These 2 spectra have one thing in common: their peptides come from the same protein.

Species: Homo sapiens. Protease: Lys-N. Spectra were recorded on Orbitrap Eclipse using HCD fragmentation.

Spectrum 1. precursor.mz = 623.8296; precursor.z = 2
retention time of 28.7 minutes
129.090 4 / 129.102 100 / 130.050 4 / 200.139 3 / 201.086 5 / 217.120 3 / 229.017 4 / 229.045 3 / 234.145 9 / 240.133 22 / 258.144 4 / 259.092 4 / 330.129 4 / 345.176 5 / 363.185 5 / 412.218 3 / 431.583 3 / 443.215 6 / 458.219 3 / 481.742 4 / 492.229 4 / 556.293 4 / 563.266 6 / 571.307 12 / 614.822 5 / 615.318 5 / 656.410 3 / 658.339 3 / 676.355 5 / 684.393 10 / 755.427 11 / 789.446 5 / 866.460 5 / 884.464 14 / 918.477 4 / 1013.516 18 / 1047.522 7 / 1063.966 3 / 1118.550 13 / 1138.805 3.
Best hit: KAEELLAEEKS
P(correct): 99%
Fragment ions:
b2: 200.139
int(AE): 201.086
y2-NH3: 217.120
y2: 234.145
int(EK-H2O): 240.133
int(EK): 258.144
int(EE): 259.092
int(AEE): 330.129
y3-H2O: 345.176
y3: 363.185
int(AEEL): 443.215
b4: 458.219
y4: 492.229
y5: 563.266
b5: 571.307
parent-H2O(2+): 614.822
parent-NH3(2+): 615.318
y6-H2O: 658.339
y6: 676.355
b6: 684.393
b7: 755.427
y7: 789.446
b8-H2O: 866.460
b8: 884.464
y8: 918.477
b9: 1013.516
y9: 1047.522
y10: 1118.550

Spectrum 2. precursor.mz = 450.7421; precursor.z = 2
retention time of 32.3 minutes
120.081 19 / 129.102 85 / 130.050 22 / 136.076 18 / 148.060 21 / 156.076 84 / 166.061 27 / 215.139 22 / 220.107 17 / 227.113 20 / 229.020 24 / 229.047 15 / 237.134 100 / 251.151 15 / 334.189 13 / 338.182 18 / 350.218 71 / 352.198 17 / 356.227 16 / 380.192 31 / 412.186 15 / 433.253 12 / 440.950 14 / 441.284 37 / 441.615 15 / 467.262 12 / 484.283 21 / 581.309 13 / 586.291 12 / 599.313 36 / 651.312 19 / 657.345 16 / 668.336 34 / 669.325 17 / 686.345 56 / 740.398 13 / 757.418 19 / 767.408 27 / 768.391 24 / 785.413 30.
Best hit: KNIQDSVP
P(correct): 99%
Fragment ions:
y2: 215.139
b3: 356.227
b4-NH3: 467.262
b4: 484.283
b5: 599.313
b6-H2O: 668.336
b6: 686.345
a7: 757.418
b7-H2O: 767.408
b7-NH3: 768.391
b7: 785.413

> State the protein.
Dynamin-1-like protein (DNM1L, O00429).

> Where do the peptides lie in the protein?
KAEELLAEEKS (597-607), KNIQDSVP (660-667).

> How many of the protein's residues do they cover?
The sequence coverage is 19 of 736 residues, equal to 3%.